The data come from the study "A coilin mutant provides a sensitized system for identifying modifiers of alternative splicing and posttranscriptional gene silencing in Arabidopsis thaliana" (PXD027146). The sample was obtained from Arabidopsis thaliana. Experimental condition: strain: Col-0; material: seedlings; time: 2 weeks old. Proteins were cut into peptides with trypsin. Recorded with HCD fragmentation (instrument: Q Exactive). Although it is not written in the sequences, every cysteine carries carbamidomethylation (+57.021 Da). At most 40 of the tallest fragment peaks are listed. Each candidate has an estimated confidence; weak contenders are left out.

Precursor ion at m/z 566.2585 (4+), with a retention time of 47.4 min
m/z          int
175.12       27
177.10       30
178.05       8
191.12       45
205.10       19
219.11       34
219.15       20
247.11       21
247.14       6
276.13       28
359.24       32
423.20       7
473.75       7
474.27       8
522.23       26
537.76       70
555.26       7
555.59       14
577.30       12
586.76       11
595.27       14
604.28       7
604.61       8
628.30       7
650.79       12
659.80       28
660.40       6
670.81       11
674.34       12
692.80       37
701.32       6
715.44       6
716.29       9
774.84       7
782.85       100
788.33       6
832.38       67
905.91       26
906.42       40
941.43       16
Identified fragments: 175.12 (y1); 276.13 (int. GFA); 359.24 (y3); 423.20 (int. GFAF); 474.27 (y4); 537.76 (y9++); 586.76 (y10-NH3++); 595.27 (y10++); 650.79 (y11-H2O++); 659.80 (y11++); 674.34 (y6)
Suggested sequence: QGFAFVYMEDERDAEDAIR
Posterior probability: 0.90
Close rivals: none close
Mods: none
Calculated monoisotopic mass: 2261.0059 Da
Precursor error: -0.4 ppm
Cleavages seen: 7 of 18
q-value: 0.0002
Protein: Isoform 2 of Serine/arginine-rich splicing factor RS40 (RS40, P92965-2)
Residues: 2-20
Stretches of unproven order: Q1-M8, E11-D13, A14-E15, A17-I18